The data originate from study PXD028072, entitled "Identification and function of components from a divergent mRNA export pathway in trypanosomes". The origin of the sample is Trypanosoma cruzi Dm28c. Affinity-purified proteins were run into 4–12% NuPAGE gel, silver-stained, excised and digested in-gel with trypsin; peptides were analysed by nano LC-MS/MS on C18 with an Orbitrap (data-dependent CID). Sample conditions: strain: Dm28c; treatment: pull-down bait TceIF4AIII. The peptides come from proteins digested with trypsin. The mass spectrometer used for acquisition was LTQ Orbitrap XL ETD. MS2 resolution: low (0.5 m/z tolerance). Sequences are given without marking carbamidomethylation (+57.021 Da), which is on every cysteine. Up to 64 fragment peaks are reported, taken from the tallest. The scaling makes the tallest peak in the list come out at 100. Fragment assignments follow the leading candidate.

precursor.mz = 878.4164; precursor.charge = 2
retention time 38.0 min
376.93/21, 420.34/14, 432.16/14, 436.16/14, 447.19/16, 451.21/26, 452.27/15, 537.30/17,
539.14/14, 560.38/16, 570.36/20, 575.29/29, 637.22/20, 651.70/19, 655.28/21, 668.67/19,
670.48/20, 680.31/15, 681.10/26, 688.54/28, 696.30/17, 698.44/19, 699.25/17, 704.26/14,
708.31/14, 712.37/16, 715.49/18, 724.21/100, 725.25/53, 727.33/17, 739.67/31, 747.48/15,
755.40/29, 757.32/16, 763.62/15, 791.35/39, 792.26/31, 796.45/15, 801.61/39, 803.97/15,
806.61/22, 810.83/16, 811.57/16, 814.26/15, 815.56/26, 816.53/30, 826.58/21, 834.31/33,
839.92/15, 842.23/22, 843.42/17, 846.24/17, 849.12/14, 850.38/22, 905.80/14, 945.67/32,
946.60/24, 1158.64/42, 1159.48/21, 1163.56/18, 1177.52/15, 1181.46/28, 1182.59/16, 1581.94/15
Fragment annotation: 447.19 is y4, 451.21 is b4-H2O, 570.36 is a5, 575.29 is y5, 637.22 is b6-H2O, 655.28 is b6, 670.48 is y6-H2O, 688.54 is y6, 712.37 is b7, 811.57 is b8, 816.53 is y7, 945.67 is y8, 946.60 is y8 M+1, 1158.64 is y11, 1159.48 is y11 M+1, 1163.56 is b11-H2O, 1181.46 is b11, 1182.59 is b11 M+1, 1581.94 is b15
Interpretation: (pyro)-QQQTEGGVEQLQQGSR (confident, 99%)
PTMs: cyclisation to pyroglutamate on the N-terminus | Chemical formula: C70H114N24O29 | Calculated monoisotopic mass: 1754.8184 Da | Bonds covered: 9 of 15 | Protein: Uncharacterized protein (TCDM_00470, V5BWW0) | Location: 93-108 | Measured neutral mass: 1754.818 Da